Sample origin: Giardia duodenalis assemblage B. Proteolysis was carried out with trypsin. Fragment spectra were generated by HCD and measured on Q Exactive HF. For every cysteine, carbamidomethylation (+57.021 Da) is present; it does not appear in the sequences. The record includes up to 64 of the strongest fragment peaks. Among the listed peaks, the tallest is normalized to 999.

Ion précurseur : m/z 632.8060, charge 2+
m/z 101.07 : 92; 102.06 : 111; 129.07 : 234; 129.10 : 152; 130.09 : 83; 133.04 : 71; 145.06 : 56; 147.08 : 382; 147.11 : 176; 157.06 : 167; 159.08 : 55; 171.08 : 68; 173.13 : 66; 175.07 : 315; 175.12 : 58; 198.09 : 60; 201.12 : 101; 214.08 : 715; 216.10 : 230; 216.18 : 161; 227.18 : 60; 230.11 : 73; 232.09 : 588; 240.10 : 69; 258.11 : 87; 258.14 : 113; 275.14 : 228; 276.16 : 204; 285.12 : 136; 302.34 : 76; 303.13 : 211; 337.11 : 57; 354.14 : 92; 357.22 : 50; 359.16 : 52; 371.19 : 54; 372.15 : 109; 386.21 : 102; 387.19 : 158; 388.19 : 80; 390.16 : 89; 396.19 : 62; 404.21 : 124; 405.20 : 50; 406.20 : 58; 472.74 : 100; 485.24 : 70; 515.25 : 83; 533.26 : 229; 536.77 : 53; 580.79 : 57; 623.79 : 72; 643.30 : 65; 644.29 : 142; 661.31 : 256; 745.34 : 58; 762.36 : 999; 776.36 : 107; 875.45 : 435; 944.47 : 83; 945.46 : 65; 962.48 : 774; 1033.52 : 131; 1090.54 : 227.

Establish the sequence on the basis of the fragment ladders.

The 2+ precursor ion, m/z 632.8060, has neutral mass 1263.597 Da.

y series, reading in from the C-terminus, initial value water plus a proton (19.018):
y1 147.11: +128.09 = K
y2 276.16: +129.05 = E
y3 404.21: +128.05 = Q
y4 533.26: +129.05 = E
y5 661.31: +128.05 = Q
y6 762.36: +101.05 = T
y7 875.45: +113.09 = L/I
y8 962.48: +87.03 = S
y9 1033.52: +71.04 = A
y10 1090.54: +57.02 = G
MH+ minus the last y ion: 174.06 = tentatively S + S

b series from the N-terminal end, starting value H+ (1.007):
b2 175.07: +174.06 = tentatively S + S
b3 232.09: +57.02 = G
b4 303.13: +71.04 = A
b5 390.16: +87.03 = S

The steps fix [gap 174.06]GASLTQEQEK, where a mass stands for residues that they leave open. Leu and Ile weigh the same, so both are written L.

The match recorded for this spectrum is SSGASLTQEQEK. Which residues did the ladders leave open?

The gap of 174.06 is SS, calculated 174.064.
Whole peptide: calculated 1263.594 Da, measured 1263.597.

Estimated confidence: 99%
Annotation: 101.07 is Q immonium | 102.06 is E immonium | 129.07 is internal-GA | 129.10 is y1-18 | 130.09 is y1-17 | 145.06 is internal-SG | 147.08 is a2 | 147.11 is y1 | 157.06 is b2-18 | 159.08 is internal-AS | 173.13 is internal-SL-28 | 175.07 is b2 | 198.09 is internal-SGA-18 | 201.12 is internal-SL | 214.08 is b3-18 | 216.10 is internal-SGA | 230.11 is internal-TQ | 232.09 is b3 | 258.14 is y2-18 | 275.14 is a4 | 276.16 is y2 | 285.12 is b4-18 | 303.13 is b4 | 359.16 is internal-TQE | 372.15 is b5-18 | 387.19 is y3-17 | 390.16 is b5 | 404.21 is y3 | 472.74 is y8-18(2+) | 485.24 is b6-18 | 515.25 is y4-18 | 533.26 is y4 | 536.77 is y10-18(2+) | 623.79 is precursor-18(2+) | 643.30 is y5-18 | 644.29 is y5-17 | 661.31 is y5 | 745.34 is y6-17 | 762.36 is y6 | 875.45 is y7 | 944.47 is y8-18 | 945.46 is y8-17 | 962.48 is y8 | 1033.52 is y9 | 1090.54 is y10